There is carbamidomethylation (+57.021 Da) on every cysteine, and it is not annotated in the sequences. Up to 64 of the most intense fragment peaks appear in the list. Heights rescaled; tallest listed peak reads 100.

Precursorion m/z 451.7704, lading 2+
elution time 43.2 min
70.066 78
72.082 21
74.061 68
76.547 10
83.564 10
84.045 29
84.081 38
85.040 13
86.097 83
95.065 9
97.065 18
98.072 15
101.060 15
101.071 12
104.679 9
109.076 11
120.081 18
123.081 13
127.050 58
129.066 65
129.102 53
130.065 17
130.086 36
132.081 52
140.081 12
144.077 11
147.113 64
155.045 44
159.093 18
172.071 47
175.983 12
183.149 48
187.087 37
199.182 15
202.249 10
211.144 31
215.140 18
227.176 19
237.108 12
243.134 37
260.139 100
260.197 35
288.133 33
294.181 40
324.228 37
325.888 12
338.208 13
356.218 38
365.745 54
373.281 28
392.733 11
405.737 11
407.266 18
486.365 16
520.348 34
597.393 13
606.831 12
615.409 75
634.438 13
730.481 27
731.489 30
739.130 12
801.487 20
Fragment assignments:
ion	m/z
y1 +K	147.113
y2 +L	260.197
y3 +L	373.281
y4 +L	486.365
y5 +E	615.409
y6 +W	801.487
b2 +TW	288.133
y1-18	129.102
y1-17	130.086
y5-18	597.393
y6-17(2+)	392.733
a1	74.061
a2	260.139
internal ELL-18	338.208
internal ELL	356.218
E-18 immonium	84.045
K-17 immonium	84.081
L/I immonium	86.097
W immonium	159.093
Putative peptide: TWELLLK
ID confidence: 99%
Chemical formula: C44H71N9O11; Calculated monoisotopic mass: 901.5273 Da; Error: -1.2 ppm; Intensity explained: 41%; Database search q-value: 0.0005; Precursor neutral mass: 901.526 Da; Order taken from the database: none

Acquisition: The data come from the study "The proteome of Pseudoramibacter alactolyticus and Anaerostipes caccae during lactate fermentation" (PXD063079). The study covers Anaerostipes caccae and Pseudoramibacter alactolyticus. The sample: material: cells; time: mid-exponential phase. Proteins were cut into peptides with trypsin. Instrument used: Q Exactive. Fragmentation used: HCD.